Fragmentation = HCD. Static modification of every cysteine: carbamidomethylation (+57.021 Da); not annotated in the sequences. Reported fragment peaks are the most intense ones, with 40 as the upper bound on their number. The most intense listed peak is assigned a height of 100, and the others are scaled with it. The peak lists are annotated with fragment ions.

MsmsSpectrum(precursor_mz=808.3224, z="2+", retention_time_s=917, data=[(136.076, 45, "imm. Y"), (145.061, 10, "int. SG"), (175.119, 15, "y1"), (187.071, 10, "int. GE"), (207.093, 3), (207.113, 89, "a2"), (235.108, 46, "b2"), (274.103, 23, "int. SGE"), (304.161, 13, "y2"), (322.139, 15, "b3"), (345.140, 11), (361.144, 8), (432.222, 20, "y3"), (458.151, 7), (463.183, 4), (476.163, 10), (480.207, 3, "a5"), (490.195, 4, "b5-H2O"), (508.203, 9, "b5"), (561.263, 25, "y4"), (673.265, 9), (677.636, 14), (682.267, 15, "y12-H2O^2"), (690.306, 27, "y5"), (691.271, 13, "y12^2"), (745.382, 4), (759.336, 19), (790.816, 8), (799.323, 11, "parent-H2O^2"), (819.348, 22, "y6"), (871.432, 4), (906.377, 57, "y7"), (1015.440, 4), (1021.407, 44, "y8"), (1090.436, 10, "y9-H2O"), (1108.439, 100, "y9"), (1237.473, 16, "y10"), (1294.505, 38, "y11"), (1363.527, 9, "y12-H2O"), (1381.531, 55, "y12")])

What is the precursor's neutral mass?
Neutral mass = 2 × (m/z − 1.00728) = 1614.630 Da.

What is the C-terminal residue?
Arginine (R).

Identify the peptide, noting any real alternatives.
AYSGESDSEEEQER
Conf.: secure

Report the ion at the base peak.
m/z 1108.439 is labelled y9, which refers to the last 9 residues (SDSEEEQER), charge 1+.

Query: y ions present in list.
y1, y2, y3, y4, y5, y6, y7, y8, y9, y10, y11 and y12.